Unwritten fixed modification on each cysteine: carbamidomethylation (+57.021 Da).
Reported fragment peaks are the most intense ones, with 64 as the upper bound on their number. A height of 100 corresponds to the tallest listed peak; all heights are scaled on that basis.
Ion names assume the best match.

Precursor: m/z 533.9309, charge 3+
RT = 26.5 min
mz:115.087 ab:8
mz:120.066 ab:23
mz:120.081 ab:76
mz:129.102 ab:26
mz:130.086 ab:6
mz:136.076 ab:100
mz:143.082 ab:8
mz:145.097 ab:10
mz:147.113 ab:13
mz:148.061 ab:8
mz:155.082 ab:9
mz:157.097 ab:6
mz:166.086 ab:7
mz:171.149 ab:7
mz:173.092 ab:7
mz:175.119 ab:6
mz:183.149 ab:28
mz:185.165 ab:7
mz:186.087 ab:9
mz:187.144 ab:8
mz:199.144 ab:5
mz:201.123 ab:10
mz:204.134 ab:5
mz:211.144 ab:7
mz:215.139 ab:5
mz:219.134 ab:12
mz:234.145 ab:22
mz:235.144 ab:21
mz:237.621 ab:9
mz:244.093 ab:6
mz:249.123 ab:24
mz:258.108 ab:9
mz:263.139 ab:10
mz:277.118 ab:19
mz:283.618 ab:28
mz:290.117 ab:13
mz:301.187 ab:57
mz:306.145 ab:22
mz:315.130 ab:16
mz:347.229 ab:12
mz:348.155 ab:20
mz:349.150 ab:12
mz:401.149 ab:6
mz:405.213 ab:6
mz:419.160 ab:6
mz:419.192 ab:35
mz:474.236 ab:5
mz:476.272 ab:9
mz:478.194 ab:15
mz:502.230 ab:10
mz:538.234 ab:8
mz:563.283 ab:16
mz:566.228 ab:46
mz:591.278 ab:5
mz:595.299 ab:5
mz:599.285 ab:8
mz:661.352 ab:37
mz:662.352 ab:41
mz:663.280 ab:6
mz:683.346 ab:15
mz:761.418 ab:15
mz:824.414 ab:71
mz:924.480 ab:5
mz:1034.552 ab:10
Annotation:
147.113: y1+
234.145: y2+
347.229: y3+
661.352: y6+
824.414: y7+
1034.552: y9+
277.118: b2+
348.155: b3+
419.192: b4+
566.228: b5+
663.280: b6+
129.102: y1-H2O+
130.086: y1-NH3+
502.230: b5-CH4SO+
599.285: b6-CH4SO+
249.123: a2+
538.234: a5+
115.087: int(AA-CO)
143.082: int(AA)
183.149: int(PL-CO)
201.123: int(IS)
211.144: int(PL)
258.108: int(NE[Methyl])
290.117: int(AAM[Oxidation])
315.130: int(GNE[Methyl])
419.160: int(EAAM[Oxidation])
478.194: int(YGNE[Methyl])
120.081: imm F
136.076: imm Y
Putative peptide: FEAAM[Oxidation]PLYGNE[Methyl]ISK
Estimated probability: 60%

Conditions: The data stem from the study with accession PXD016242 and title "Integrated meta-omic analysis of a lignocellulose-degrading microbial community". Enzyme: trypsin. Fragmentation was carried out by HCD, with Q Exactive as the instrument.